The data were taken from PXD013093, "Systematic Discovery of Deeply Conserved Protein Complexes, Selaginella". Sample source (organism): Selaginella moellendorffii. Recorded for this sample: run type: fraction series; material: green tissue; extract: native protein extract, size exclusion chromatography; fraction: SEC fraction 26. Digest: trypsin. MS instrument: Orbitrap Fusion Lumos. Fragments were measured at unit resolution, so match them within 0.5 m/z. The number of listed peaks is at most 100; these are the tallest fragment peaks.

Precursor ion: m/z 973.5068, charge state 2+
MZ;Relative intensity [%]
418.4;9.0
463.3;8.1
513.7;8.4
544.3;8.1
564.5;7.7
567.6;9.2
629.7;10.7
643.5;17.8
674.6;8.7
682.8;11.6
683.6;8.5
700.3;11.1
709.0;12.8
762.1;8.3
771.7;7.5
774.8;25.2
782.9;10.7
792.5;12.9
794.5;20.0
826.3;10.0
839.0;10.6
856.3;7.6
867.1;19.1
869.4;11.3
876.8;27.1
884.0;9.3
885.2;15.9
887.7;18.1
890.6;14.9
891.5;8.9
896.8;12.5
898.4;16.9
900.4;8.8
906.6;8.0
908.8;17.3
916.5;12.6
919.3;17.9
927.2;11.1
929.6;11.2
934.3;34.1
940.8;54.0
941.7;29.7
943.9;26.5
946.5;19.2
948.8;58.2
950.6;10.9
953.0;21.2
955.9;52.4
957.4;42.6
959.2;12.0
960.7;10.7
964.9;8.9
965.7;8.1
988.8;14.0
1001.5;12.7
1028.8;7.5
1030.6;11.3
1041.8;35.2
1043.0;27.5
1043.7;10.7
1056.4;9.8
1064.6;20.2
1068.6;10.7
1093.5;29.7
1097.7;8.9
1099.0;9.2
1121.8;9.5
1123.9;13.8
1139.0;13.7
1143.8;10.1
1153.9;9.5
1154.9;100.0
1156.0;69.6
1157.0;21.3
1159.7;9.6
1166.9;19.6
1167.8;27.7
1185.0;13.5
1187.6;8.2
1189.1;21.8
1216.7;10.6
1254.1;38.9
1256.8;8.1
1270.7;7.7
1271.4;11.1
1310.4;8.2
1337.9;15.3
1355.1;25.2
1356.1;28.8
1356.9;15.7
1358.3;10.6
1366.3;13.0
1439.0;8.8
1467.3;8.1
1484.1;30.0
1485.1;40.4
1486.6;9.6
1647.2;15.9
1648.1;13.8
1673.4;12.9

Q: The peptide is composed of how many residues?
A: 17 residues in total.

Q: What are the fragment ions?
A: 418.4 is y4 | 940.8 is y8 | 1041.8 is y9 | 1154.9 is y10 | 1254.1 is y11 | 1355.1 is y12 | 1484.1 is y13 | 1647.2 is y14 | 463.3 is b4 | 792.5 is b7 | 1121.8 is b10 | 887.7 is b8-H2O | 988.8 is b9-H2O | 564.5 is a5 | 964.9 is precursor-H2O²⁺ | 941.7 is y8+i | 1156.0 is y10+i | 1648.1 is y14+i

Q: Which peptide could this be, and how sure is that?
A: MPAYETVLTDFFLSLAK - good, 95%

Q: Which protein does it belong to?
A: Inositol-tetrakisphosphate 1-kinase (SELMODRAFT_228325, D8RVV8), residues 289 to 305 (not unique: other genes encoding it, 1).

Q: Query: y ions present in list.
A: y4, y8, y9, y10, y11, y12, y13 and y14.

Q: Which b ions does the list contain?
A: b4, b7 and b10.